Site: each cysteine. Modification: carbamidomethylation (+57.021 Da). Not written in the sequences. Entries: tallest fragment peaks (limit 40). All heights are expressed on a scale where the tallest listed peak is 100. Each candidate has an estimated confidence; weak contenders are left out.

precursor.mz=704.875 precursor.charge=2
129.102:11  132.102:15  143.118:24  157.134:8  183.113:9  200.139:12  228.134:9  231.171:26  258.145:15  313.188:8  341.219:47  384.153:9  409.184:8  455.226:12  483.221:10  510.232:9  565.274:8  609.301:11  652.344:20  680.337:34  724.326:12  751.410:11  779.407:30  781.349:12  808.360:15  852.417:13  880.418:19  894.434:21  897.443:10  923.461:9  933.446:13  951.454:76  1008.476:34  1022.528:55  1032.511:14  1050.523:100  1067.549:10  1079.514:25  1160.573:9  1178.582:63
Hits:
1) VASLDGHVDGVQVL [almost certain, 99%]
Mods: none | Formula: C61H101N17O21 | Theoretical neutral mass: 1407.7358 Da | Intensity explained: 71% | Bond coverage: 8 of 13 | Source protein: DDB1- and CUL4-associated factor 13 (dcaf-13, Q23494) | Protein positions: 59-72 | Observed mass: 1407.735 Da
Assignments: 1050.523: b_11; 951.454: b_10; 1178.582: b_12; 1022.528: a_11; 341.219: y_3-H2O; 680.337: b_7; 779.407: b_8; 231.171: y_2; 143.118: a_2; 894.434: b_9; 652.344: a_7; 132.102: y_1; 258.145: b_3; 1032.511: b_11-H2O; 933.446: b_10-H2O; 200.139: internal VQ-CO; 751.410: a_8; 923.461: a_10; 228.134: internal VQ; 1160.573: b_12-H2O; 409.184: internal DGHV

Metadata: The biological source of the sample is Caenorhabditis elegans. Sample details: strain: syp-4::ha(ie29); gfp::cosa-1(meIs8); genotype: HA-tagged SYP-4, GFP-tagged COSA-1; material: meiotic nuclei from germline; time: young adult (48 hours after L1); medium: peptone-enriched nematode growth medium with E. coli OP50; treatment: bait: anti-HA antibody (SYP-4::HA); extract: anti-HA immunoprecipitation, in-gel digestion. The protease here was chymotrypsin.